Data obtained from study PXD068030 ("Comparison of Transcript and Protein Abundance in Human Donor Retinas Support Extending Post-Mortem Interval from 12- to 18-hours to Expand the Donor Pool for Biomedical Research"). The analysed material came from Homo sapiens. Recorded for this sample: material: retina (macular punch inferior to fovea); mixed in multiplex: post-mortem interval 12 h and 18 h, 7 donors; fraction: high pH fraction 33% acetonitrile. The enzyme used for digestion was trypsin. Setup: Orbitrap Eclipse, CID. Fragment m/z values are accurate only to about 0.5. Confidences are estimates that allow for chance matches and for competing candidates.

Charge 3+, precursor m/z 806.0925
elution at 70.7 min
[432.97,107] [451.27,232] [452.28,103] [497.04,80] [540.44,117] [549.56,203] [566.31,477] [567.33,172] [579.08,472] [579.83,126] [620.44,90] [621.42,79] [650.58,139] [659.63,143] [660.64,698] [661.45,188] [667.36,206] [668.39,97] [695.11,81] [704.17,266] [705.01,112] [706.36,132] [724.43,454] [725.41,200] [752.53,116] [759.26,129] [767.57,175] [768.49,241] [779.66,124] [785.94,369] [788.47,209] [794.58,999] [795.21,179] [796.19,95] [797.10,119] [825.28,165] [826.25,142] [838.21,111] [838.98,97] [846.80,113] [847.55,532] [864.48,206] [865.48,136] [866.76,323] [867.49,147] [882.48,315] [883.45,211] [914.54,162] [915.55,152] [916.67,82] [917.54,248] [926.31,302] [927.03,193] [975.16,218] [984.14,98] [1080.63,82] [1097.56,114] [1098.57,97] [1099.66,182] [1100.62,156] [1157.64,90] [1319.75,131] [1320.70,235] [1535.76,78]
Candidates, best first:
1. (+304.21)-TLTFFGQGYSQGTGTDK(+304.21) (0.99)
Elemental formula: C96[13C]14H168N22[15N]4O34
Bonds covered: 11 of 16
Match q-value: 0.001
Protein match: Saccharopine dehydrogenase-like oxidoreductase (SCCPDH, Q8NBX0)
Taxon: Homo sapiens
Observed mass: 2415.256 Da
What each peak is: 660.64 [b_9^2+] | 566.31 [y_2] | 579.08 [b_8^2+] | 724.43 [y_4] | 866.76 [b_14-H2O^2+] | 882.48 [y_6] | 926.31 [b_15^2+] | 704.17 [b_10^2+] | 451.27 [y_1] | 883.45 [y_6 13C] | 667.36 [y_3] | 864.48 [y_6-H2O] | 549.56 [y_8^2+] | 725.41 [y_4 13C] | 1099.66 [b_7] | 567.33 [y_2 13C] | 825.28 [y_13^2+ or y_5] | 914.54 [b_5] | 1100.62 [b_7 13C] | 659.63 [y_10^2+] | 706.36 [y_4-H2O] | 1319.75 [b_9] | 540.44 [y_8-H2O^2+] | 1097.56 [y_8] | 846.80 [b_13^2+] | 668.39 [y_3 13C] | 1098.57 [y_8 13C] | 620.44 [b_3] | 497.04 [y_7-H2O^2+]